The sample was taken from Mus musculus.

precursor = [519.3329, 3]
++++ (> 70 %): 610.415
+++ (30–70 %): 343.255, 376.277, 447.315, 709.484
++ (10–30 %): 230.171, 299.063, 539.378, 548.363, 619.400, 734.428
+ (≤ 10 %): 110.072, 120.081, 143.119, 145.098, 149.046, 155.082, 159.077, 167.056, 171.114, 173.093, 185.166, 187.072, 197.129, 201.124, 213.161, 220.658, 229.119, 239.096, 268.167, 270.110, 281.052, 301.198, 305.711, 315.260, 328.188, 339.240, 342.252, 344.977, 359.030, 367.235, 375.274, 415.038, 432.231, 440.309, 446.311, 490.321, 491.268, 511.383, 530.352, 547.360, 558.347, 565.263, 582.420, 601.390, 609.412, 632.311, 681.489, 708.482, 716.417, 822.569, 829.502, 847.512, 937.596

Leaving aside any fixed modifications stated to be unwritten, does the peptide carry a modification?
Yes, specifically a TMT 6/10/11-plex tag on the N-terminus, deamidation on N7 and a TMT 6/10/11-plex tag on K11.

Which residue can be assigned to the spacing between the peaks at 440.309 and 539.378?
Gap: 99.069 | Match: valine (V) | Residue mass: 99.068

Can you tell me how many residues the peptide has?
11 residues in total.

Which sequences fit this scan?
(+229.16)-LPVAVIN(+0.98)ATAK(+229.16), firm

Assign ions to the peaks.
143.119: VA-CO internal | 145.098: AT-CO internal | 155.082: AT-H2O internal | 159.077: N(+0.98)A-CO internal | 171.114: VA internal | 173.093: AT internal | 185.166: VI-CO internal | 187.072: N(+0.98)A internal | 197.129: PV internal | 201.124: IN(+0.98)-CO internal | 213.161: VI internal | 229.119: IN(+0.98) internal | 230.171: cleaved tag | 268.167: PVA internal | 301.198: y4-H2O++ | 315.260: a1 | 328.188: VIN(+0.98) internal | 343.255: b1 | 367.235: PVAV internal | 376.277: y1 | 440.309: b2 | 447.315: y2 | 511.383: a3 | 530.352: y3-H2O | 539.378: b3 | 548.363: y3 | 582.420: a4 | 601.390: y4-H2O | 610.415: b4 | 619.400: y4 | 681.489: a5 | 709.484: b5 | 716.417: y5-H2O | 734.428: y5 | 822.569: b6 | 829.502: y6-H2O | 847.512: y6 | 937.596: b7

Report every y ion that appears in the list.
y1, y2, y3, y4, y5 and y6.

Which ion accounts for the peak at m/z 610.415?
For m/z 610.415, the assignment is b4: the first 4 residues (LPVA), charge 1+.

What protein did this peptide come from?
Protein YIPF3 (Yipf3, Q3UDR8), residues 328 to 338.